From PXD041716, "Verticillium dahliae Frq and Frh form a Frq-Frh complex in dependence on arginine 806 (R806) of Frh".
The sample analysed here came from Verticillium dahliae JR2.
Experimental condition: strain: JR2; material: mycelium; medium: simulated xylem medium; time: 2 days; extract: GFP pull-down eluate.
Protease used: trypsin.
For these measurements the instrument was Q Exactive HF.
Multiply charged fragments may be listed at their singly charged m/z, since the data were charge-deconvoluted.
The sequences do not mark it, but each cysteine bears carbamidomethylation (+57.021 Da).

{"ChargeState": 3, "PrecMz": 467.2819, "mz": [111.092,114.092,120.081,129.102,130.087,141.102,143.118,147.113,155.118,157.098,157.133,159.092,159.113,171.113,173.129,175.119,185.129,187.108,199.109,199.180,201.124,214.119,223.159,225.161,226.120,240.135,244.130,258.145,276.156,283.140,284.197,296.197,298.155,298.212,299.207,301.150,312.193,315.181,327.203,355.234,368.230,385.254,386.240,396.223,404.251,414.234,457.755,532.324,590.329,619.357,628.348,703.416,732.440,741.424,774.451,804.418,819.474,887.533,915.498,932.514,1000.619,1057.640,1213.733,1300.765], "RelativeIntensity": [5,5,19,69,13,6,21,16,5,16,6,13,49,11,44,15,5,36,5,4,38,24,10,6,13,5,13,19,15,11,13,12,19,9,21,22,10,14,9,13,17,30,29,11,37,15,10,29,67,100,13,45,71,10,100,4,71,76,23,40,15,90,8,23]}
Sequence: VSGVGLLALWKEK
P(correct): 99%
Calculated mass: 1398.8235 Da | Share of listed intensity explained: 57% | Backbone bonds with an ion: 12 of 12 | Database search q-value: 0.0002 | Precursor neutral mass: 1398.824 Da
What each peak is: y1 147.11, y2 276.16, y3 404.25, y4 590.33, y5 703.42, y6 774.45, y7 887.53, y8 1000.62, y9 1057.64, y11 1213.73, y12 1300.77, b2 187.11, b3 244.13, y1-H2O 129.10, y1-NH3 130.09, y2-H2O 258.15, y3-H2O 386.24, b3-H2O 226.12, a2 159.11, int(GL-CO) 143.12, int(GV) 157.10, int(LA-CO) 157.13, int(GL) 171.11, int(LA) 185.13, int(GVG) 214.12, int(GLL) 284.20, int(LLA) 298.21, int(SGVG) 301.15, int(WK) 315.18, int(GVGL) 327.20, int(GLLA) 355.23, immonium W 159.09